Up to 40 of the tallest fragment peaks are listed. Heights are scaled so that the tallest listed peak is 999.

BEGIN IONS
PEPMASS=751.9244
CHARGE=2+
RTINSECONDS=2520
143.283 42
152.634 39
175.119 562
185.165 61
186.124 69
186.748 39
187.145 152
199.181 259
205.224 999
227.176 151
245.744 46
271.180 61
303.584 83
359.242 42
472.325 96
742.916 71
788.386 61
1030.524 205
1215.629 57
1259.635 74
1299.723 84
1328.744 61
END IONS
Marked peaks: y1 (175.119) | b2 (227.176) | b6 (788.386) | b8 (1030.524) | b10 (1215.629) | b11 (1328.744) | y2-NH3 (271.180) | y10-NH3 (1259.635) | a2 (199.181) | parent-H2O++ (742.916) | int. KG (186.124)
First choice: LILDWM[Oxidation]IEKGIR [likely]
Precursor neutral mass: 1501.834 Da

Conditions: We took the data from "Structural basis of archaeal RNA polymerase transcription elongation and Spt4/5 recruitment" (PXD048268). The sample is from Pyrococcus furiosus. Recorded for this sample: strain: HisOnly; material: His-tag affinity eluate from cell lysate; genotype: plasmid expressing 6xHis-tag only; treatment: pulldown bait: His-tag only (control); time: 12 hours growth; medium: half-strength SME with yeast extract, peptone, pyruvate; setting: 95 °C, anaerobic. Enzyme: trypsin. The peptides were measured on Q Exactive HF.